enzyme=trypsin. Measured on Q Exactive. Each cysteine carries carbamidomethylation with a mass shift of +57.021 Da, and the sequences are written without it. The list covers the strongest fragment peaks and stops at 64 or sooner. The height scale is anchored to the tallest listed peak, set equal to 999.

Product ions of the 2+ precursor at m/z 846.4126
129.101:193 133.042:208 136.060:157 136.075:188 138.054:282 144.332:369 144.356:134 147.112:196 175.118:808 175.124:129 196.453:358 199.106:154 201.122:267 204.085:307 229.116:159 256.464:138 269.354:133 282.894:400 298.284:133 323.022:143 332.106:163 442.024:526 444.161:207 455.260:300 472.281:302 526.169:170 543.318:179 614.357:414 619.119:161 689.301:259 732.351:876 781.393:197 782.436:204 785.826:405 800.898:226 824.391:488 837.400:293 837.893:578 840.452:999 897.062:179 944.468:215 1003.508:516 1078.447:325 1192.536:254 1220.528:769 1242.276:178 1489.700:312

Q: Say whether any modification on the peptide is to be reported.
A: The answer is no.

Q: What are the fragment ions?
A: 175.12 = y1, 472.28 = y4, 543.32 = y5, 614.36 = y6, 840.45 = y8, 1003.51 = y9, 732.35 = y13(2+), 229.12 = b2, 689.30 = b6, 1078.45 = b9, 1220.53 = b11, 455.26 = y4-17, 201.12 = a2, 1192.54 = a11, 837.40 = p-18(2+), 837.89 = p-17(2+), 199.11 = int(PT), 133.04 = immonium C(cam), 136.08 = immonium Y

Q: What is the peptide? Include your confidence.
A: VECGSRYPEAAPTVR
Chance of being right: 99%

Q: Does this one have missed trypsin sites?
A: Yes, 1: after R6.